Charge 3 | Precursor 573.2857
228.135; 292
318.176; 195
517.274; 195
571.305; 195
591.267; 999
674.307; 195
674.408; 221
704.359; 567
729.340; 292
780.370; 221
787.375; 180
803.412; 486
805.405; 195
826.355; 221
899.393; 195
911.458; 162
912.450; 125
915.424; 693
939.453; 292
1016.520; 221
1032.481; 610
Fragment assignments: {"y6": 591.27, "b8": 915.42, "y7": 704.36, "y8": 803.41, "int QV": 228.14, "b14^2": 729.34, "y3": 318.18, "b7": 787.38}
Best candidate: SSQHIYAQVISADGNK (fairly high)
Chemical formula: C73H116N22O26
Cleavages seen: 6 of 15
Neutral mass: 1716.835 Da
Order not shown by the fragments: S1-A7, S11-D13, N15-K16

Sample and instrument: Proteins were digested with trypsin. MS instrument: Orbitrap Fusion.